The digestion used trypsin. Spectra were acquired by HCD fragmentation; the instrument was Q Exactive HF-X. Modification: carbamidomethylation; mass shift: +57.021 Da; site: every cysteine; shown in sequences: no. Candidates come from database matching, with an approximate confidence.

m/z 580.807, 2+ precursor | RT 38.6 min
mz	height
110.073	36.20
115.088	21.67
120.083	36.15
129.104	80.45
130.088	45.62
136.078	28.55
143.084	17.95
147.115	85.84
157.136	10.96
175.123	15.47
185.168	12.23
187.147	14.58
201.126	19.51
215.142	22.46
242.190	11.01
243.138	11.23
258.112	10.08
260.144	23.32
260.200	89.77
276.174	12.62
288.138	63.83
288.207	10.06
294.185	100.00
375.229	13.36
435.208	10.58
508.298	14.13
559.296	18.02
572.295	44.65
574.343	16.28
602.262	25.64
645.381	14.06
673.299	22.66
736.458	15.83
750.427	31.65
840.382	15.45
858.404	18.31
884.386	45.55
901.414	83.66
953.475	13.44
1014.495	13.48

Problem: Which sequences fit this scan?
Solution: TVGYDHIDLK (probable)

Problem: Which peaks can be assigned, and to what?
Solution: [(147.115, "y1"), (260.200, "y2"), (375.229, "y3"), (201.126, "b2"), (673.299, "b6"), (901.414, "b8"), (1014.495, "b9"), (129.104, "y1-H2O"), (130.088, "y1-NH3"), (242.190, "y2-H2O"), (572.295, "prec-NH3++"), (110.073, "immonium H"), (136.078, "immonium Y")]

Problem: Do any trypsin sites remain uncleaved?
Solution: No missed sites.

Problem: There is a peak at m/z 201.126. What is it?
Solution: The peak at m/z 201.126 comes from b2, that is, the first 2 residues (TV), charge 1+.